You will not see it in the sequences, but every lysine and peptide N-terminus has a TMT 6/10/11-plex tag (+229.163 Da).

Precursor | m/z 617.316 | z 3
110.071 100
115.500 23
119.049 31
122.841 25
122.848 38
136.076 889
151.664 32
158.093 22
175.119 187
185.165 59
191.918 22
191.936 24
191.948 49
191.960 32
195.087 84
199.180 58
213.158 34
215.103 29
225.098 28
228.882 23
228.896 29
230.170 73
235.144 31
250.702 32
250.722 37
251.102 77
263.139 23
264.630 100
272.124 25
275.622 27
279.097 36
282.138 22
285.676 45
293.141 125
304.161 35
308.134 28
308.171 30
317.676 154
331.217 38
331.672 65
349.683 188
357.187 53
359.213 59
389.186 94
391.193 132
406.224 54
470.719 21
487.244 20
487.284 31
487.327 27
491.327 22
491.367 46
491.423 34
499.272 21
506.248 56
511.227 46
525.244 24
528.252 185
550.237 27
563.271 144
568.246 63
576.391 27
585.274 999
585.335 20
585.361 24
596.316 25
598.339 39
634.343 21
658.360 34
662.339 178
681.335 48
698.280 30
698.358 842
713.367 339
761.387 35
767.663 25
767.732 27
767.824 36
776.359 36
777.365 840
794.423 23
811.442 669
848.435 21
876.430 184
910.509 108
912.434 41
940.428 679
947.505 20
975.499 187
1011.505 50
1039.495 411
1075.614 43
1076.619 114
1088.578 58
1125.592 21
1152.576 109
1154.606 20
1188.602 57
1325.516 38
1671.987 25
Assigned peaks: y1 +R 175.119 | y2 +E 304.161 | y3 +S 391.193 | y4 +H 528.252 | y4^2+ 264.630 | y5 +G 585.274 | y5^2+ 293.141 | y6 +I 698.358 | y6^2+ 349.683 | y7 +I 811.442 | y7^2+ 406.224 | y8 +V 910.509 | y10 +DY 1188.602 | b1 +E 359.213 | b2 +M[Oxidation] 506.248 | b3 +G 563.271 | b4 +V 662.339 | b5 +D 777.365 | b6 +Y 940.428 | b7 +V 1039.495 | b8 +I 1152.576 | y1-NH3 158.093 | y4-NH3 511.227 | y5-NH3 568.246 | y6-NH3 681.335 | b3-CH4SO 499.272 | b4-CH4SO 598.339 | b5-CH4SO 713.367 | b6-CH4SO 876.430 | b7-CH4SO 975.499 | b8-CH4SO 1088.578 | a1 331.217 | a4 634.343 | a6 912.434 | a7 1011.505 | int VI-CO 185.165 | int GH 195.087 | int VI 213.158 | int VD 215.103 | int HS 225.098 | int YV-CO 235.144 | int DY-CO 251.102 | int YV 263.139 | int GVD 272.124 | int DY 279.097 | int IGH 308.171 | imm H 110.071 | imm Y 136.076 | tag ion 230.170
Peptide: EM[Oxidation]GVDYVIIGHSER
Estimated confidence: very strong
Other candidates: none
Modifications: oxidation on M2 | Molecular formula: C77[13C]4H129N20[15N]O26S | Monoisotopic mass: 1848.9243 Da | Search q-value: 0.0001 | Source protein: Triosephosphate isomerase (tpiA, A0A0J6UPB2) | Location: 85-98 | Species: Lacticaseibacillus rhamnosus

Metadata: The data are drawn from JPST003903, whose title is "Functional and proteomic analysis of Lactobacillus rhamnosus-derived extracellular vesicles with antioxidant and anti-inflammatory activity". Sample from Lacticaseibacillus rhamnosus. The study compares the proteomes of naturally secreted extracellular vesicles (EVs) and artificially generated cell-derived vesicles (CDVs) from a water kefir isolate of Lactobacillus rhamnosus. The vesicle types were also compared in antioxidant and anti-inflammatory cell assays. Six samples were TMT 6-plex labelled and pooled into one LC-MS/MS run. Recorded for this sample: strain: BS-Pro-8 (KCTC 15876BP); material: bacterial vesicles (extracellular vesicles and cell-derived vesicles, pooled); method: TMT 6-plex, nano-LC C18, Orbitrap Exploris 480; tmt channels: extracellular vesicles and cell-derived vesicles. The proteins had been digested by trypsin. The data were collected using HCD fragmentation.